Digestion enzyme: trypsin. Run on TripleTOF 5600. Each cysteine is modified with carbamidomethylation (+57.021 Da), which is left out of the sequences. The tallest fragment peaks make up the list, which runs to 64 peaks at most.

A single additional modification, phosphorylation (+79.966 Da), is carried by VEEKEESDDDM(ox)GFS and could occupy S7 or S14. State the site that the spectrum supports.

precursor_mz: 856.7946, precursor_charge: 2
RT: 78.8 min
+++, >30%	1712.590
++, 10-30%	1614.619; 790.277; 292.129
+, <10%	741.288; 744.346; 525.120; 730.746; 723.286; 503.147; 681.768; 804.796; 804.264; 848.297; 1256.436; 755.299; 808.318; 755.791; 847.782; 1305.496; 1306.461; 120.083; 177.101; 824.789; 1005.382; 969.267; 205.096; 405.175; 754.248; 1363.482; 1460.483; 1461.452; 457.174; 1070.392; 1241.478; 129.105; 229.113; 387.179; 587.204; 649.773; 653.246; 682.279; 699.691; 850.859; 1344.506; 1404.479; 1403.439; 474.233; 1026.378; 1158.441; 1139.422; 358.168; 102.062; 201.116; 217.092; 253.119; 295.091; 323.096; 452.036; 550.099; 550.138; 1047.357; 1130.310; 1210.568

Ion(s) b12^2 at 730.746, b13^2 at 804.264 and b10 at 1256.436: match for S7, no match for S14. site: S7 | peptide: VEEKEES(ph)DDDM(ox)GFS.

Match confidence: firm
Fragment assignments: F immonium 120.083, y2 253.119, y3-H2O 292.129, b3 358.168, y4 457.174, b11-H3PO4^2 653.246, b12-H3PO4^2 681.768, b12^2 730.746, b6 744.346, b13-H3PO4^2 755.299, b13^2 804.264, precursor-H2O^2 847.782, precursor-NH3^2 848.297, y8 969.267, b8 1026.378, b10-H3PO4 1158.441, b10 1256.436, b11-H3PO4 1305.496, b11 1403.439, b12 1460.483, precursor 1712.590